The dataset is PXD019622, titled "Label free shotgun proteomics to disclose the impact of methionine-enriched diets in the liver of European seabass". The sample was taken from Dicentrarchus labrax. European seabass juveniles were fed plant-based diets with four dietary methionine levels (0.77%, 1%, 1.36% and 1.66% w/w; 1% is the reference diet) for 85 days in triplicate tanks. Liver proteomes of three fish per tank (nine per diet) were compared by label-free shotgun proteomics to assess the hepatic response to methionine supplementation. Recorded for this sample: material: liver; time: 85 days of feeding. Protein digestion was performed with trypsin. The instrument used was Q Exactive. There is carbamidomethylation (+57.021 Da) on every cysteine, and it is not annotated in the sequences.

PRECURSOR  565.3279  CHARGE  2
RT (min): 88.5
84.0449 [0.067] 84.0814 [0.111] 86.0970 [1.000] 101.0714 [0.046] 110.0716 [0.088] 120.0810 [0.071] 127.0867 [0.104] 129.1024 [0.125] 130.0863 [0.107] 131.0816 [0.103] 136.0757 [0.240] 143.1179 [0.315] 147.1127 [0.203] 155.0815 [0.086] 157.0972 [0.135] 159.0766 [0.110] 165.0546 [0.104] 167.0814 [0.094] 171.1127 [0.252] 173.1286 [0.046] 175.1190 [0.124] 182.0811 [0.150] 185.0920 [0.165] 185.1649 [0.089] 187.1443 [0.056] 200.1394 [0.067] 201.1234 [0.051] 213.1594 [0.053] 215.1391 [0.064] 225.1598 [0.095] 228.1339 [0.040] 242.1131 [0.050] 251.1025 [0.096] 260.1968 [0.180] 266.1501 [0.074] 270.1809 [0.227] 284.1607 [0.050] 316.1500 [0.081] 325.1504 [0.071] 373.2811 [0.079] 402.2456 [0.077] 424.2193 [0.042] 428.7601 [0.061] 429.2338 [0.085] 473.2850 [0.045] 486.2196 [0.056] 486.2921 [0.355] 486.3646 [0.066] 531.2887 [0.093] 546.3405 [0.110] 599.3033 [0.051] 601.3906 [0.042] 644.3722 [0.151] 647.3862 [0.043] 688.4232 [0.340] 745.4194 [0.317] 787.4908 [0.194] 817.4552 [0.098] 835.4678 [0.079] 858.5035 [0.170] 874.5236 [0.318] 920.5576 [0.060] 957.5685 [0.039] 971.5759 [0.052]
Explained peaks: 147.1127 -> y1 +K | 260.1968 -> y2 +L | 373.2811 -> y3 +I | 486.3646 -> y4 +L | 601.3906 -> y5 +D | 688.4232 -> y6 +S | 787.4908 -> y7 +V | 874.5236 -> y8 +S | 971.5759 -> y9 +P | 486.2921 -> y9++ | 159.0766 -> b2 +TG | 129.1024 -> y1-H2O | 130.0863 -> y1-NH3 | 428.7601 -> y8-H2O++ | 325.1504 -> b4-H2O | 424.2193 -> b5-H2O | 131.0816 -> a2 | 228.1339 -> a3 | 127.0867 -> GP-CO internal | 155.0815 -> GP internal | 157.0972 -> PS-CO internal | 167.0814 -> PS-H2O internal | 185.0920 -> PS internal | 242.1131 -> GPS internal | 266.1501 -> PSV-H2O internal | 284.1607 -> PSV internal | 316.1500 -> SDL internal | 429.2338 -> SDLI internal | 486.2196 -> PSVSD internal | 599.3033 -> PSVSDL internal | 84.0814 -> immonium K-NH3 | 86.0970 -> immonium L/I
Suggested sequence: TGPSVSDLILK, very high, 99%
PTMs: none; Chemical formula: C50H88N12O17; Error: +2.0 ppm; Explained intensity: 56%; Bond coverage: 9 of 10; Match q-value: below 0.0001; Residues the ladder does not order: T1-G2